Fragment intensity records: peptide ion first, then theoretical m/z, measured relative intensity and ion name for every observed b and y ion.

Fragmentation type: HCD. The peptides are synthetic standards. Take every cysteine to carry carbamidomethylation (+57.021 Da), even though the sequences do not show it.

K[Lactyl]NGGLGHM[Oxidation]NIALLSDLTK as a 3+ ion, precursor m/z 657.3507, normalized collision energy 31
1) 147.113 100 = y1
2) 248.160 31 = y2
3) 315.166 76 = b2
4) 338.697 1 = y6++
5) 361.245 21 = y3
6) 368.690 10 = b7++
7) 395.239 9 = y7++
8) 442.208 28 = b8++
9) 476.271 13 = y4
10) 487.300 5 = y9++
11) 555.772 20 = b10++
12) 563.304 42 = y5
13) 591.290 29 = b11++
14) 599.315 30 = b6
15) 676.388 60 = y6
16) 686.369 27 = y12++
17) 714.879 23 = y13++
18) 736.374 19 = b7
19) 771.421 16 = y14++
20) 789.472 35 = y7
21) 799.932 2 = y15++
22) 805.404 15 = b15++
23) 828.443 22 = y16++
24) 860.509 81 = y8
25) 883.409 4 = b8
26) 973.593 7 = y9
27) 997.452 7 = b9
28) 1087.636 3 = y10
29) 1181.573 4 = b11
30) 1494.773 2 = b14

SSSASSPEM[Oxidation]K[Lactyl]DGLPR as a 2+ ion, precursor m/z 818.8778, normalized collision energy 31
1) 175.071 11 = b2
2) 175.119 31 = y1
3) 262.103 5 = b3
4) 272.172 27 = y2
5) 333.140 3 = b4
6) 420.173 1 = b5
7) 442.277 9 = y4
8) 452.731 1 = y7++
9) 517.253 1 = y8++
10) 557.304 7 = y5
11) 565.779 21 = y9++
12) 688.330 15 = y12++
13) 757.420 8 = y6
14) 775.362 100 = y14++
15) 904.456 7 = y7
16) 1033.498 2 = y8
17) 1080.451 2 = b10
18) 1130.551 47 = y9
19) 1217.583 12 = y10
20) 1304.615 7 = y11
21) 1375.652 1 = y12
22) 1462.684 2 = y13

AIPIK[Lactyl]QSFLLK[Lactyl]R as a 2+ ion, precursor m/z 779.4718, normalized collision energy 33
1) 175.119 18 = y1
2) 185.128 7 = b2
3) 282.181 3 = b3
4) 375.235 14 = y2
5) 488.319 16 = y3
6) 582.343 17 = y8++
7) 601.403 13 = y4
8) 638.885 3 = y9++
9) 687.411 76 = y10++
10) 748.472 18 = y5
11) 835.504 62 = y6
12) 963.562 79 = y7
13) 1163.678 100 = y8
14) 1276.762 20 = y9
15) 1373.815 49 = y10

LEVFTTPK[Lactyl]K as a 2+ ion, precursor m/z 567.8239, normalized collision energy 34
1) 147.113 24 = y1
2) 243.134 98 = b2
3) 342.202 19 = b3
4) 347.229 12 = y2
5) 444.282 100 = y3
6) 489.271 3 = b4
7) 545.329 28 = y4
8) 646.377 30 = y5
9) 793.445 48 = y6
10) 892.514 41 = y7
11) 1021.556 15 = y8

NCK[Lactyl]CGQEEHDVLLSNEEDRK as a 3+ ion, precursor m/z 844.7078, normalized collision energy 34
1) 147.113 9 = y1
2) 303.214 26 = y2
3) 418.241 15 = y3
4) 439.204 11 = y7++
5) 547.283 9 = y4
6) 676.326 17 = y5
7) 790.369 22 = y6
8) 877.401 100 = y7
9) 949.448 46 = y16++
10) 990.485 65 = y8
11) 1103.569 37 = y9
12) 1202.638 29 = y10
13) 1317.664 27 = y11

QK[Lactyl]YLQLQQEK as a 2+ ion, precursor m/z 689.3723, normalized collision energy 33
1) 147.113 27 = y1
2) 276.155 15 = y2
3) 329.182 33 = b2
4) 367.198 5 = b5++
5) 404.214 25 = y3
6) 492.245 15 = b3
7) 532.273 19 = y4
8) 605.329 7 = b4
9) 645.357 43 = y5
10) 733.388 4 = b5
11) 773.415 53 = y6
12) 846.472 3 = b6
13) 886.499 64 = y7
14) 1049.563 100 = y8
15) 1249.679 6 = y9

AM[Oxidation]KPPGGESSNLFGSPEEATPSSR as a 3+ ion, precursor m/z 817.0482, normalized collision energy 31
1) 175.119 45 = y1
2) 219.080 25 = b2
3) 223.622 4 = y4++
4) 347.175 13 = b3
5) 349.183 1 = y3
6) 436.203 2 = b9++
7) 438.707 2 = y8++
8) 446.236 60 = y4
9) 487.233 55 = y9++
10) 530.749 10 = y10++
11) 536.740 13 = b11++
12) 547.283 14 = y5
13) 593.282 7 = b12++
14) 598.302 6 = b6
15) 618.321 34 = y6
16) 655.323 8 = b7
17) 695.327 7 = b14++
18) 738.843 6 = b15++
19) 747.363 35 = y7
20) 784.366 2 = b8
21) 871.398 6 = b9
22) 876.406 15 = y8
23) 958.430 8 = b10
24) 973.458 100 = y9
25) 1002.454 3 = b20++
26) 1051.985 15 = y21++
27) 1060.491 13 = y10
28) 1072.473 5 = b11
29) 1116.032 4 = y22++
30) 1117.512 65 = y11
31) 1185.557 12 = b12
32) 1189.550 1 = y23++
33) 1264.580 34 = y12
34) 1332.625 2 = b13
35) 1377.664 3 = y13
36) 1476.679 2 = b15
37) 1578.740 1 = y15